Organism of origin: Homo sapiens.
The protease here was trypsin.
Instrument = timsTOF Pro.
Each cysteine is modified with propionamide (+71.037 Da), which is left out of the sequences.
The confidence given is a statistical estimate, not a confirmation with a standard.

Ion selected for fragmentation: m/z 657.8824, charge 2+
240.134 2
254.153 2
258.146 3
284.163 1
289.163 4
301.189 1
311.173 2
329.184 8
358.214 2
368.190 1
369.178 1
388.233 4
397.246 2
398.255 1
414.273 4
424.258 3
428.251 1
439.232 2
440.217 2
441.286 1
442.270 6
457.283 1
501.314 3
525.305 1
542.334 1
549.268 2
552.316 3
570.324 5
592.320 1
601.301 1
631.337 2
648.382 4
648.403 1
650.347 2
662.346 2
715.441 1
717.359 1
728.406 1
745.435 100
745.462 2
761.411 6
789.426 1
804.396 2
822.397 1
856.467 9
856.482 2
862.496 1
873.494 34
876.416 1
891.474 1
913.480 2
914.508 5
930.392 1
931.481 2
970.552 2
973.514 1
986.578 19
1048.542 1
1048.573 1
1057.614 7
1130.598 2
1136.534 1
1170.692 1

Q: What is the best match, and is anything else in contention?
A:
  GSLALQPFLVGGR (very high)

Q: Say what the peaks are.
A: 240.134 b3-H2O+, 258.146 b3+, 289.163 y3+, 301.189 a4+, 311.173 b4-H2O+, 329.184 b4+, 358.214 PFL internal, 388.233 y4+, 414.273 a5+, 424.258 b5-H2O+, 442.270 b5+, 457.283 PFLV internal, 501.314 y5+, 552.316 b6-H2O+, 570.324 b6+, 648.382 y6+, 650.347 b7-NH3+, 728.406 y7-NH3+, 745.435 y7+, 856.467 y8-NH3+, 873.494 y8+, 986.578 y9+, 1057.614 y10+, 1170.692 y11+

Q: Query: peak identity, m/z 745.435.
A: The peak at m/z 745.435 belongs to y7+, i.e. the last 7 residues (PFLVGGR), charge 1+.

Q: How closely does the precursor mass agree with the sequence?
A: By calculation the m/z is 657.8801, which means an error of +3.6 ppm.